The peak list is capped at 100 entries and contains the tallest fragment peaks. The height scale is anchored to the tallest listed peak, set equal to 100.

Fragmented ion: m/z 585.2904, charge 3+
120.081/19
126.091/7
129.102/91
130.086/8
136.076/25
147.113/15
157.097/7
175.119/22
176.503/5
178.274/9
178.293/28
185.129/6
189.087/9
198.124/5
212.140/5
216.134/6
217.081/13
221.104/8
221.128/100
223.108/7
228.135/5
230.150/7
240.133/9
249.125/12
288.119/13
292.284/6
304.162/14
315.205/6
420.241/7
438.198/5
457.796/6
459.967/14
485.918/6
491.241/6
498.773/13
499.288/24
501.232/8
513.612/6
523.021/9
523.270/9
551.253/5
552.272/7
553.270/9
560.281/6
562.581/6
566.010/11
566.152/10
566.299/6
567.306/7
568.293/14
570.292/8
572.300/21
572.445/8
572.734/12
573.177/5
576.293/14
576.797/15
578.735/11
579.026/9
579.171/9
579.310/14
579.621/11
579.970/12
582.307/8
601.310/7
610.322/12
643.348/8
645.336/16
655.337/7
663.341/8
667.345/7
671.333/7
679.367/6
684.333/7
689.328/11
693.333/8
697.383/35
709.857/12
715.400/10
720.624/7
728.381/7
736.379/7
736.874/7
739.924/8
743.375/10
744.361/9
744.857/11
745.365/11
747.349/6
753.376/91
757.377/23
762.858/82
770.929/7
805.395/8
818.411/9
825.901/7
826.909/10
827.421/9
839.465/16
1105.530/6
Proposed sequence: TFSEALDEKNKNTEK - 0.99
PTMs: none
Calculated monoisotopic mass: 1752.8530 Da
Precursor error: -2.1 ppm
Cleavages seen: 8 of 14
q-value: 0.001
Observed mass: 1752.849 Da
Order not fixed by the main ion series: A5-L6, D7-K11, T13-E14
Assignments: 120.081: imm F, 129.102: y1-H2O, 130.086: y1-NH3, 147.113: y1, 221.128: a2, 249.125: b2, 288.119: int. SEA, 491.241: y4, 553.270: y9²⁺, 579.621: p-NH3³⁺, 601.310: y10-NH3²⁺, 645.336: y11²⁺, 689.328: b12²⁺, 709.857: y12²⁺, 744.361: y13-H2O²⁺, 744.857: y13-NH3²⁺, 745.365: y13-NH3²⁺ iso1, 753.376: y13²⁺, 818.411: y14-NH3²⁺, 826.909: y14²⁺, 1105.530: y9

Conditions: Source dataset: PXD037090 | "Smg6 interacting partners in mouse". Sample origin: Mus musculus. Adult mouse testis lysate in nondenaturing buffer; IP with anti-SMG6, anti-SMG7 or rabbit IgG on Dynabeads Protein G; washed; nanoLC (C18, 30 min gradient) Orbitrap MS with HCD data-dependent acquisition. Conditions of this sample: material: chromatoid body from testis; genotype: control (Smg6 floxed, Ngn3-Cre negative); extract: DDX4 immunoprecipitation (chromatoid body isolation). The protein sample was treated with trypsin for digestion. Mass spectrometer: LTQ Orbitrap Elite. Fragmentation method: HCD.